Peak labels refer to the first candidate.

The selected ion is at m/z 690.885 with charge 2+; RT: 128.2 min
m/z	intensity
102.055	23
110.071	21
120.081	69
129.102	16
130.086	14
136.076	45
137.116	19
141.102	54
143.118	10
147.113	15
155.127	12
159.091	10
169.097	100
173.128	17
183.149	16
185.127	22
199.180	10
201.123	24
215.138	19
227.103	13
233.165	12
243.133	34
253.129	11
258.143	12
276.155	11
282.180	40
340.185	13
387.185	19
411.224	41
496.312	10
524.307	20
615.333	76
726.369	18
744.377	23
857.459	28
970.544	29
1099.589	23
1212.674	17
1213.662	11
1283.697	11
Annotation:
147.113 y1 +K
276.155 y2 +Q[Deamidated]
615.333 y5 +PIE
744.377 y6 +E
857.459 y7 +L
970.544 y8 +L
1099.589 y9 +E
1212.674 y10 +L
1283.697 y11 +A
169.097 b2 +PA
282.180 b3 +L
411.224 b4 +E
524.307 b5 +L
129.102 y1-H2O
130.086 y1-NH3
258.143 y2-H2O
387.185 y3-H2O
726.369 y6-H2O
141.102 a2
496.312 a5
185.127 internal AL
215.138 internal LE-CO
227.103 internal EP
243.133 internal LE
340.185 internal LEP
102.055 imm. E
Peptide call: PALELLEPIEQ[Deamidated]K (almost certain)
Molecular formula: C63H105N13O21
Share of listed intensity explained: 71%
Measured neutral mass: 1379.755 Da
Order taken from the database: P8-E10

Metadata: Organism: Homo sapiens. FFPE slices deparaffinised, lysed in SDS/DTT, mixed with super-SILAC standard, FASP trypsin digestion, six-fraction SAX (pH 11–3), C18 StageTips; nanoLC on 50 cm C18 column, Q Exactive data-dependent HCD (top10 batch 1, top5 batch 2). The protein sample was treated with trypsin for digestion. MS/MS fragmentation: HCD.